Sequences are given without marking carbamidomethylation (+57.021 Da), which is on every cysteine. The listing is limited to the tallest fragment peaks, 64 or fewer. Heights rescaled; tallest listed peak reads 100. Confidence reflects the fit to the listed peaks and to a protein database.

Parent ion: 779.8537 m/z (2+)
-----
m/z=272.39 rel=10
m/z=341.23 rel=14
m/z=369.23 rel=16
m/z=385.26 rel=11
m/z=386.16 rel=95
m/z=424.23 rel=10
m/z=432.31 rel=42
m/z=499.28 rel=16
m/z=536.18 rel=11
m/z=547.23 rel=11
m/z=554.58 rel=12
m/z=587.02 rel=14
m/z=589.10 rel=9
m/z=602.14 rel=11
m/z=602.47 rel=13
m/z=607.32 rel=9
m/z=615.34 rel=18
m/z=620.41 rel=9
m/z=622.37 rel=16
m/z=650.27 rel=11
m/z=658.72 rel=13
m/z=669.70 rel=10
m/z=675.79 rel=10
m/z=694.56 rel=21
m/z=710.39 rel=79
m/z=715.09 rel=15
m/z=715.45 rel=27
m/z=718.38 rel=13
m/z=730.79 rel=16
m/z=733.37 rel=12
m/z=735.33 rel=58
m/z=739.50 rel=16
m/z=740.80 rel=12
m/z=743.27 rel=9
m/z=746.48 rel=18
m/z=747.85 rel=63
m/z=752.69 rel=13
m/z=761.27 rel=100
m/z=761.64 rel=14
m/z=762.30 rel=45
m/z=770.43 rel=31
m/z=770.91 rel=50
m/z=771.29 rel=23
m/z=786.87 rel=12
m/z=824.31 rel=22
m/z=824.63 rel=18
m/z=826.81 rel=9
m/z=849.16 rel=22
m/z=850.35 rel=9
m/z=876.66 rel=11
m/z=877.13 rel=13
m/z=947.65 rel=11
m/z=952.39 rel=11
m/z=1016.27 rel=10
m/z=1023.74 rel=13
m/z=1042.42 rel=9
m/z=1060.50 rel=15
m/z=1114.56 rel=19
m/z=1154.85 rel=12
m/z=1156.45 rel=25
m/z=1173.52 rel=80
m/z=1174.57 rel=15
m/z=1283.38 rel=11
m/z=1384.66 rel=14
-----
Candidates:
  MQEM[+15.9949]AQNPNLPNR - tentative
  M[+15.9949]QEMAQNPNLPNR - tentative
From protein: Eukaryotic translation initiation factor 4 gamma 2 (AB1Y20_001368, A0AB34K842); Taxon: Prymnesium parvum; Precursor neutral mass: 1557.693 Da
Annotated peaks, taking the likeliest candidate:
y3: 386.16
y4: 499.28
b4: 536.18
b5-H2O: 589.10
b5: 607.32
y11 2+: 650.27
y6: 710.39
b6: 735.33
precursor-H2O 2+: 770.91
y7: 824.31
b7: 849.16
b7 13C: 850.35
y8: 952.39
b9-H2O: 1042.42
b9: 1060.50
b10-NH3: 1156.45
b10: 1173.52
b10 13C: 1174.57
b12: 1384.66

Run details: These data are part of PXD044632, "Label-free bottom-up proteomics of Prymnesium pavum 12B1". Taxonomy: Prymnesium parvum. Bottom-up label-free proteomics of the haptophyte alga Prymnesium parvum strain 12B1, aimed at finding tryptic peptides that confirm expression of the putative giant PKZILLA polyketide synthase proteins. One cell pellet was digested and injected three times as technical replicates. Conditions of this sample: strain: 12B1; material: lyophilized cell pellet; extract: tryptic peptides (urea/SDS lysate). The enzyme used for digestion was trypsin. Setup: Orbitrap Fusion, CID. Fragment masses are of low resolution, good to about 0.5 m/z.